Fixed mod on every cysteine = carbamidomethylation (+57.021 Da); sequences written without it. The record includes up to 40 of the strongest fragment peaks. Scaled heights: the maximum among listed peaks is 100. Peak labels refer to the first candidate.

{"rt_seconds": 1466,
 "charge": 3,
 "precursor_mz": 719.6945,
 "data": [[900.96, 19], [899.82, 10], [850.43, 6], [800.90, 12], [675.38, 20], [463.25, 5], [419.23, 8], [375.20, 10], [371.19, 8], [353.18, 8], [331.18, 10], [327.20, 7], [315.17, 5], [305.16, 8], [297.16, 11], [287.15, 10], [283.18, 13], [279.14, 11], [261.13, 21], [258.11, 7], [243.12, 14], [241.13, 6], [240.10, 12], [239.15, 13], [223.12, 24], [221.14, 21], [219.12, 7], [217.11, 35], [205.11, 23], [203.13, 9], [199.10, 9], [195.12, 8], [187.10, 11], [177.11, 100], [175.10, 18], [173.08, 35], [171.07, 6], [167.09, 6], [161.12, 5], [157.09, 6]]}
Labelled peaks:
800.90  y13++
850.43  y14++ +V
900.96  y15++ +T
258.11  b3+ +(+42.01)-ASG
240.10  b3-H2O+
Shortlist:
* (+42.01)-ASGVTVSDVCKTTYEEIKK - tentative, 60%
Precursor neutral mass: 2156.062 Da

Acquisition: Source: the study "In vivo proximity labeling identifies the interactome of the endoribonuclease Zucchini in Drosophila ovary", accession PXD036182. The specimen is from Drosophila melanogaster. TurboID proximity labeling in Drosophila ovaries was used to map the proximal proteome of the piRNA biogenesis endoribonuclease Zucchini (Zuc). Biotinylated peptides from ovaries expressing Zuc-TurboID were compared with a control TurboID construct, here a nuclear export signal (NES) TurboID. Recorded for this sample: material: ovary; extract: streptavidin-enriched biotinylated peptides. Digestion enzyme: trypsin. Setup: Orbitrap Eclipse, HCD.